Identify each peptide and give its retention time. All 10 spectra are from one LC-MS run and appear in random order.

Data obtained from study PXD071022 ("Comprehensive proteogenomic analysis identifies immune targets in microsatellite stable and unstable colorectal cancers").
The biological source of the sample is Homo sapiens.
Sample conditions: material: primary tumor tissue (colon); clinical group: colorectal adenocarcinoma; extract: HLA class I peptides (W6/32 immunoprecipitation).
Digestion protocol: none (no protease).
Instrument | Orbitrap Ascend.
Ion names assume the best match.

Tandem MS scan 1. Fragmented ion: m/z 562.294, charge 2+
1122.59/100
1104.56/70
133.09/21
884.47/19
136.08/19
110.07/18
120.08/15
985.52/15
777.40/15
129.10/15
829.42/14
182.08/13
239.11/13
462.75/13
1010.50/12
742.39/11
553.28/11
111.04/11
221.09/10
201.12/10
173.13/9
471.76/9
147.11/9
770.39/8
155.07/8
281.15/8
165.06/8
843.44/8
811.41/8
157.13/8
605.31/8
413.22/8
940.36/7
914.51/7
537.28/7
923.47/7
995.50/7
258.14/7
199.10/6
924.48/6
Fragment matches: y1 +Y at 182.08, y2 +V at 281.15, y7 at 923.47, y8 +S at 1010.50, b2 +IS at 201.12, b6 at 742.39, b7 +T at 843.44, b8 2+ +V at 471.76, b7-H2O 2+ at 413.22, b8-H2O 2+ at 462.75, a2 at 173.13, p-H2O 2+ at 553.28, imm(H) at 110.07, imm(F) at 120.08, imm(Y) at 136.08
ID: ISKEHFTVY (99%)
RT (min): 49.9

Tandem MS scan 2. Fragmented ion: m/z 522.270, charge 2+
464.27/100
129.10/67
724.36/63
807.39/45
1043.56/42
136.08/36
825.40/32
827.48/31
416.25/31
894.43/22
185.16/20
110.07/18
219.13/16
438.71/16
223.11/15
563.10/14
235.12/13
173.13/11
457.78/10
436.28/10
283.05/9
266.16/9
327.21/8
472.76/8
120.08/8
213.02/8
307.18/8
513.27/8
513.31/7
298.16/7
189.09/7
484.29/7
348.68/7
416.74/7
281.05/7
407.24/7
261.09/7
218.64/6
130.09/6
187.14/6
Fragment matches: y2 +SL at 219.13, b3 +RVA at 327.21, b4 +H at 464.27, b5 2+ +M at 298.16, b6 +E at 724.36, b7 +T at 825.40, b7-H2O at 807.39, b8-H2O at 894.43, a4 at 436.28, p-H2O 2+ at 513.27, int(TS) at 189.09, int(ME) at 261.09, imm(H) at 110.07
ID: RVAHMETSL (98%)
RT (min): 36.4

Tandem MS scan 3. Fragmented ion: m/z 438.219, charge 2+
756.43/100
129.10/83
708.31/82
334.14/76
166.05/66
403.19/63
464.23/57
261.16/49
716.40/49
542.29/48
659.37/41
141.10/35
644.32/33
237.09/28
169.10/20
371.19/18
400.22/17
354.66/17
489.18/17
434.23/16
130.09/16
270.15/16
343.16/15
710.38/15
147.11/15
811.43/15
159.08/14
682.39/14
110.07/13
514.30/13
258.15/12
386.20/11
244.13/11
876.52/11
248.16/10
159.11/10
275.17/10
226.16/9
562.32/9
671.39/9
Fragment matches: y1 +M[Oxidation] at 166.05, y2 +A at 237.09, y3 +P at 334.14, b4 at 386.20, b6 +GV at 542.29, b8 +PA at 710.38, y3-CH4SO at 270.15, a6 at 514.30, a8 at 682.39, int(KDGV) at 400.22
ID: AAKDGVPAM[Oxidation] (99%)
RT (min): 15.9

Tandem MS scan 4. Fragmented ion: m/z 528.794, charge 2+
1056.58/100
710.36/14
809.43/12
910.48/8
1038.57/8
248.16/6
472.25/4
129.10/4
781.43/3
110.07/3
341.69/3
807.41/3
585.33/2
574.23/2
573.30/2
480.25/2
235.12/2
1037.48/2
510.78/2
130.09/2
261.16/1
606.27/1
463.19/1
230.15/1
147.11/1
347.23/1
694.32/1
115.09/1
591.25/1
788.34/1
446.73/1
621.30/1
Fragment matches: y1 +K at 147.11, y2 +T at 248.16, y3 +V at 347.23, y5 +TH at 585.33, b4 at 472.25, b5 +T at 573.30, b6 +H at 710.36, b7 +V at 809.43, b8 +T at 910.48, y1-H2O at 129.10, y1-NH3 at 130.09, y2-H2O at 230.15, b8-H2O 2+ at 446.73, a7 at 781.43, p at 1056.58, imm(H) at 110.07
ID: RSLDTHVTK (99%)
RT (min): 15.1

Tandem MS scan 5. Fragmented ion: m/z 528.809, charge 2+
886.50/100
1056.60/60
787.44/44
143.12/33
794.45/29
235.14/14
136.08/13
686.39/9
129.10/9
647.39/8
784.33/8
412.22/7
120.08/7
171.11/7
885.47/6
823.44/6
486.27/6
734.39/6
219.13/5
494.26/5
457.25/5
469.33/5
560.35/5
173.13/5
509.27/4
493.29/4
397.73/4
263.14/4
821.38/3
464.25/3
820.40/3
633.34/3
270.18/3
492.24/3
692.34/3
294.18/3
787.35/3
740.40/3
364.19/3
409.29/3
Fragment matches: y2 +FK at 294.18, y3 +Y at 457.25, y5 +TK at 686.39, y6 +T at 787.44, y7 +V at 886.50, y8 2+ +V at 493.29, b2 +AV at 171.11, b3 +V at 270.18, y1-H2O at 129.10, a2 at 143.12, p at 1056.60, int(TTKY) at 494.26, imm(F) at 120.08, imm(Y) at 136.08
ID: AVVTTKYFK (99%)
RT (min): 46.2

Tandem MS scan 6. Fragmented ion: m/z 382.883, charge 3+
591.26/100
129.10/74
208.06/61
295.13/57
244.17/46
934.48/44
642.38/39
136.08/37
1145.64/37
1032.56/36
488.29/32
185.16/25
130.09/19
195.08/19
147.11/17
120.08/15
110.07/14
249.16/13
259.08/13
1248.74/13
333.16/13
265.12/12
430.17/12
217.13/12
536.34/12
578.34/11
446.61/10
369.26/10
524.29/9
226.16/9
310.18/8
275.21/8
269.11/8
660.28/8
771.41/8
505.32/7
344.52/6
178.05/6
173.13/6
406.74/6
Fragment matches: y1 +K at 147.11, y2 +K at 275.21, y4 +MV at 505.32, y5 +H at 642.38, y6 +E at 771.41, y7 +Y at 934.48, y8 2+ +I at 524.29, y1-H2O at 129.10, y1-NH3 at 130.09, y4-NH3 at 488.29, a2 at 185.16, int(YEH) at 430.17, imm(H) at 110.07, imm(Y) at 136.08
ID: VIYEHMVKK (99%)
RT (min): 30.4

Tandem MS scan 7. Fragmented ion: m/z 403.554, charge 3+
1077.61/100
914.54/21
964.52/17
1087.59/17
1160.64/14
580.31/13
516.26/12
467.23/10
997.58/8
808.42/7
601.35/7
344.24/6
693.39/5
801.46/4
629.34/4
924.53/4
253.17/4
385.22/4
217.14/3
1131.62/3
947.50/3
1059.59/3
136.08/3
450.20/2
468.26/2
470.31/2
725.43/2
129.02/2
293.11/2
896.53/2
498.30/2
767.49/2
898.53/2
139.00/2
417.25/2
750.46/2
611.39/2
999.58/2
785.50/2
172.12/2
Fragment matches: y3 +REY at 467.23, y4 +I at 580.31, y5 +I at 693.39, y6 +D at 808.42, y7 +R at 964.52, y8 +L at 1077.61, b4 at 516.26, b5 +I at 629.34, b7 +IR at 898.53, y2-H2O at 293.11, y3-NH3 at 450.20, y7-NH3 at 947.50, y8-H2O at 1059.59, a2 at 217.14, a5 at 601.35, int(LRD) at 385.22, int(LRDI) at 498.30, imm(Y) at 136.08
ID: MLRDIIREY (99%)
RT (min): 74.9

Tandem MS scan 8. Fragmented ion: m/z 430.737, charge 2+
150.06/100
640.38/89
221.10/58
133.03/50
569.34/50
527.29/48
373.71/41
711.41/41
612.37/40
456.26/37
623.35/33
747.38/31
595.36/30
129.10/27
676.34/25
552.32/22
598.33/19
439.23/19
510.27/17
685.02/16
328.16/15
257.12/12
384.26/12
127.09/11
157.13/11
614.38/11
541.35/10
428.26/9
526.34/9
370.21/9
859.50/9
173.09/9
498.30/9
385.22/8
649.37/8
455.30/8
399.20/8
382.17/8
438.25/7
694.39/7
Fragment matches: y1 +M at 150.06, y2 +A at 221.10, y7 at 676.34, y8 +A at 747.38, b4 at 384.26, b6 +NA at 569.34, b7 +A at 640.38, b8 +A at 711.41, b6-NH3 at 552.32, b7-NH3 at 623.35, b8-NH3 at 694.39, a2 at 157.13, a6 at 541.35, int(ANA) at 257.12, int(ANAA) at 328.16, int(AKAN) at 385.22
ID: IAKANAAAM (99%)
RT (min): 22.7

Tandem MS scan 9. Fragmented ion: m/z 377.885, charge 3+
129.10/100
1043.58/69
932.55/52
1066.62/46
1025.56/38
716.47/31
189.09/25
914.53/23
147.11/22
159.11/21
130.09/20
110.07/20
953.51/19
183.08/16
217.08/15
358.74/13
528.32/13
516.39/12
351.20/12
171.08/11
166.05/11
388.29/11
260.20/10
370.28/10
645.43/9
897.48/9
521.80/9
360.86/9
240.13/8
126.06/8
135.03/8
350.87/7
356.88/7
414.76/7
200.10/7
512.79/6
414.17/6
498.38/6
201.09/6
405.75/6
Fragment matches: y1 +K at 147.11, y2 +L at 260.20, y3 +K at 388.29, y4 +K at 516.39, y5 +E at 645.43, y6 +A at 716.47, y6 2+ at 358.74, y8 +SE at 932.55, b2 +AQ at 200.10, y1-H2O at 129.10, y1-NH3 at 130.09, y3-H2O at 370.28, y4-H2O at 498.38, y8-H2O at 914.53, y9-NH3 at 1043.58, y9-H2O 2+ at 521.80, b2-NH3 at 183.08, int(SE-CO) at 189.09, int(EA) at 201.09, int(SE) at 217.08
ID: AQSEAEKKLK (99%)
RT (min): 9.8

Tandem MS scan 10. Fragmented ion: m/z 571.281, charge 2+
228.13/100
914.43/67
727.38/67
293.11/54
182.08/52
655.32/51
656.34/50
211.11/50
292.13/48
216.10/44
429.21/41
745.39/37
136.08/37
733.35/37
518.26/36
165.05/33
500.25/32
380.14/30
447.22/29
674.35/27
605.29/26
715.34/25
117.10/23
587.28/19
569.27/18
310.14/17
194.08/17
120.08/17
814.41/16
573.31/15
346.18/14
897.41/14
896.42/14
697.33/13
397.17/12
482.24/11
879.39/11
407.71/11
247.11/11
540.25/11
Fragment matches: y1 +Y at 182.08, y2 +Q at 310.14, y3 +S at 397.17, y8 at 914.43, b2 +VQ at 228.13, b5 +PTF at 573.31, b6 +T at 674.35, b7 +A at 745.39, y2-H2O at 292.13, y2-NH3 at 293.11, y3-NH3 at 380.14, y8-H2O at 896.42, b2-NH3 at 211.11, b6-H2O at 656.34, b7-H2O at 727.38, b8-H2O at 814.41, int(SQ) at 216.10, int(PTF) at 346.18, int(PTFT) at 447.22, int(PTFTA) at 518.26, int(PTFTAS) at 605.29, imm(F) at 120.08, imm(Y) at 136.08
ID: VQPTFTASQY (99%)
RT (min): 64.1